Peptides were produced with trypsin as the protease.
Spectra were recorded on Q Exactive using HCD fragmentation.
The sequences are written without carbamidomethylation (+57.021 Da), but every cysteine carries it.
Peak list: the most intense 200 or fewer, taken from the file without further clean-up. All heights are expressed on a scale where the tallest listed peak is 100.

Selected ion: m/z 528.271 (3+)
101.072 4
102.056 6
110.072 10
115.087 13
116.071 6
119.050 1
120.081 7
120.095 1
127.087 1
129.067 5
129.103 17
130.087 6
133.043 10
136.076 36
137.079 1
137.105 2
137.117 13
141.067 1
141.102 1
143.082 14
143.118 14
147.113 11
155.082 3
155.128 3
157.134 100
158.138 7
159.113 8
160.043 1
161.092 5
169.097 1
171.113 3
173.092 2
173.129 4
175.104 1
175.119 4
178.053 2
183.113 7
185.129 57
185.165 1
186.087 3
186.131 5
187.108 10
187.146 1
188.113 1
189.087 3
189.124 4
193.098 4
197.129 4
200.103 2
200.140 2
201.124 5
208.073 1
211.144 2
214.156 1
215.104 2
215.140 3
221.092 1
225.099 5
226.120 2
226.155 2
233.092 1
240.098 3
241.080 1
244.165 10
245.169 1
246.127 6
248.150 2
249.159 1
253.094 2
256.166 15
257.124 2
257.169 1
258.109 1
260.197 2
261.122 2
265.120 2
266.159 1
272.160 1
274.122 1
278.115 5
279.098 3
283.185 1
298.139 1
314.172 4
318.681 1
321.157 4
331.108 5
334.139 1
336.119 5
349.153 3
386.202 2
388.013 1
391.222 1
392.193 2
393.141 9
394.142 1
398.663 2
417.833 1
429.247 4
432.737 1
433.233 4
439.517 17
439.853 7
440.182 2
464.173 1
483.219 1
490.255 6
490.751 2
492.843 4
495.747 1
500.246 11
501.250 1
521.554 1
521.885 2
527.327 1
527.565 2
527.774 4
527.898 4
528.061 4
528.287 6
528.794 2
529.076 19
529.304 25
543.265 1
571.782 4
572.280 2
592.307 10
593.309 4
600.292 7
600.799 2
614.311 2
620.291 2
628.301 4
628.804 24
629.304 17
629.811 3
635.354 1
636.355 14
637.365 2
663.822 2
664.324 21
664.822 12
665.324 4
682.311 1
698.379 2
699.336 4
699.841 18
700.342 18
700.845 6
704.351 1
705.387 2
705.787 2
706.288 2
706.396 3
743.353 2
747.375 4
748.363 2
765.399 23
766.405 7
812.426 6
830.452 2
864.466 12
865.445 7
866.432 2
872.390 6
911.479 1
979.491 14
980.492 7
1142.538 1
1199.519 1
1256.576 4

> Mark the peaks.
int(AG-28) 101.07 | Imm-E 102.06 | int(AA-28) 115.09 | int(AG) 129.07 | Imm-Y 136.08 | Imm-Y iso1 137.08 | int(AA) 143.08 | a2 157.13 | a2 iso1 158.14 | b2 185.13 | int(AGG) 186.09 | b2 iso1 186.13 | int(DV-28) 187.11 | int(DV-28) iso1 188.11 | int(GY-28) 193.10 | int(AAG) 200.10 | int(DV) 215.10 | int(GY) 221.09 | int(EK[+8.0142]-18) 248.15 | b3 256.17 | int(AAGG) 257.12 | b3 iso1 257.17 | int(EK[+8.0142]) 266.16 | y2 272.16 | int(GGY) 278.12 | int(YD) 279.10 | y5^2+ 318.68 | int(GYD) 336.12 | int(AGGY) 349.15 | y3 386.20 | int(GGYD) 393.14 | int(GGYD) iso1 394.14 | y7^2+ 432.74 | y4-17 483.22 | y8^2+ 490.26 | y4 500.25 | y4 iso1 501.25 | y9^2+ 571.78 | y9^2+ iso1 572.28 | y10^2+ 600.29 | y10^2+ iso1 600.80 | y11-17^2+ 620.29 | y11^2+ 628.80 | y11^2+ iso1 629.30 | y11^2+ iso2 629.81 | y5 636.36 | y12^2+ 664.32 | y12^2+ iso1 664.82 | y12^2+ iso2 665.32 | b14^2+ 699.84 | b14^2+ iso1 700.34 | b14^2+ iso2 700.85 | y6 765.40 | y6 iso1 766.41 | y7 864.47 | y8 979.49 | y8 iso1 980.49

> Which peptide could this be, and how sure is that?
- ALAAGGYDVEK[+8.0142]NNSR[+10.0083], probability 0.99

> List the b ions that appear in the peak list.
b2, b3 and b14.

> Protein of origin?
Histone H1.5 (H1-5, P16401, Homo sapiens), residues 68 to 82.